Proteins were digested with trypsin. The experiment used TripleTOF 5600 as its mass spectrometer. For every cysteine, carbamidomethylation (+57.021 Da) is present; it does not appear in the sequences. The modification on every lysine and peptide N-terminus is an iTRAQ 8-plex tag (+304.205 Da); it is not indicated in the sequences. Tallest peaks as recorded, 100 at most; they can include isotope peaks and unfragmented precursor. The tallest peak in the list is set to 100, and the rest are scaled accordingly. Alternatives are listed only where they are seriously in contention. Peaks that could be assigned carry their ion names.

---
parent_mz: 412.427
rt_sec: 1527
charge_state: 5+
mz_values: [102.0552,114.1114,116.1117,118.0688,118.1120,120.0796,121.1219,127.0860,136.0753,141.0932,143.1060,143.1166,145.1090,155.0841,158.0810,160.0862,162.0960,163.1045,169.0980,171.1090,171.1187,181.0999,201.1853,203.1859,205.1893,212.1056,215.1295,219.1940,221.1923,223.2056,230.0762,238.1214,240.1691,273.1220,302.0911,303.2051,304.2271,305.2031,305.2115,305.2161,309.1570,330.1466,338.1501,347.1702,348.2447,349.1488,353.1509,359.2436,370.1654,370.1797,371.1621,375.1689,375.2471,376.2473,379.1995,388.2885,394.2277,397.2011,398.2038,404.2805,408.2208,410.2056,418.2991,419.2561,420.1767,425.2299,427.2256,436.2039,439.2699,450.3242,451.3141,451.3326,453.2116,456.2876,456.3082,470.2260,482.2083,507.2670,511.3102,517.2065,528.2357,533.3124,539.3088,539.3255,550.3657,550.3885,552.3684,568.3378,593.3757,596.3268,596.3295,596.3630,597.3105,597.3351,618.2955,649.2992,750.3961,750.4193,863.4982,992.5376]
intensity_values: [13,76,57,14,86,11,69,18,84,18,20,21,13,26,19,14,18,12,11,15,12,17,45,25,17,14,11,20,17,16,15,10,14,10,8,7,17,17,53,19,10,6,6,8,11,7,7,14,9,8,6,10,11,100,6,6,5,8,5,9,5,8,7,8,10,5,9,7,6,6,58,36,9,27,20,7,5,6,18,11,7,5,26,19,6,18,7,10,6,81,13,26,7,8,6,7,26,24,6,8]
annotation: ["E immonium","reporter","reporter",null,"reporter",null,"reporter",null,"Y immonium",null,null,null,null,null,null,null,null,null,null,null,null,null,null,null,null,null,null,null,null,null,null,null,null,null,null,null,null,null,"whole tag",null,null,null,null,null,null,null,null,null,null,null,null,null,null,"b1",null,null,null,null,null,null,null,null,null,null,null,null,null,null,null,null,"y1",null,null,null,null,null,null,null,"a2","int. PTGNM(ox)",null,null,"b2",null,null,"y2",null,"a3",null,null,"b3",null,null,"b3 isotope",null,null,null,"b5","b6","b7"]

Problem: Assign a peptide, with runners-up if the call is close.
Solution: AYGPGIEPTGNM(ox)VK
Certainty: almost certain, 99%

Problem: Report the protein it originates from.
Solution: Calponin-homology (CH) domain-containing protein (FLNA, A0ABI7VSR4), residues 286 to 299.

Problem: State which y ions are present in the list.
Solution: y1 and y2.